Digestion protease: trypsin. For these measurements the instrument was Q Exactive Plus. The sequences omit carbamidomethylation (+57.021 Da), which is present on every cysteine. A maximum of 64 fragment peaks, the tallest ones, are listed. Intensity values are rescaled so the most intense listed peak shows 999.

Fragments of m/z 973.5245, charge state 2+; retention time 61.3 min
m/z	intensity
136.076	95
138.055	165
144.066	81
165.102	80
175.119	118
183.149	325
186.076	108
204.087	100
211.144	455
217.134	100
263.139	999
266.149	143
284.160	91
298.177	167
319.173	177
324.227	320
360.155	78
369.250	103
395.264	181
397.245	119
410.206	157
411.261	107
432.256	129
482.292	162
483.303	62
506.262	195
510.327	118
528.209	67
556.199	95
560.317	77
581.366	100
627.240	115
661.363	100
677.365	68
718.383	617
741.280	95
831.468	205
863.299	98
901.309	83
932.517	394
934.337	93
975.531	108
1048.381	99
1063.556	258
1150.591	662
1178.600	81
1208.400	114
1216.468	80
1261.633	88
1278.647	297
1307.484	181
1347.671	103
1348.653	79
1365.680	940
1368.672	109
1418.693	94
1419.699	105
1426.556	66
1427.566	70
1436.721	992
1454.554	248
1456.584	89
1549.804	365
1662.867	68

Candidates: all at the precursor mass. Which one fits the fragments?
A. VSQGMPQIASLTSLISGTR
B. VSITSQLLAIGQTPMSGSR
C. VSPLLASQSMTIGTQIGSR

C, that is, VSPLLASQSMTIGTQIGSR.

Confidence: very high, 99%
Ion assignments: 175.119: y1+ +R, 319.173: y3+ +GS, 432.256: y4+ +I, 560.317: y5+ +Q, 661.363: y6+ +T, 718.383: y7+ +G, 831.468: y8+ +I, 932.517: y9+ +T, 1063.556: y10+ +M, 1150.591: y11+ +S, 1278.647: y12+ +Q, 1365.680: y13+ +S, 1436.721: y14+ +A, 1549.804: y15+ +L, 284.160: b3+ +VSP, 397.245: b4+ +L, 510.327: b5+ +L, 581.366: b6+ +A, 1347.671: y13-H2O+, 1348.653: y13-NH3+, 1418.693: y14-H2O+, 1419.699: y14-NH3+, 266.149: b3-H2O+, 369.250: a4+, 183.149: internal-PL-CO, 211.144: internal-PL, 298.177: internal-SPL, 324.227: internal-PLL, 395.264: internal-PLLA, 411.261: internal-SPLL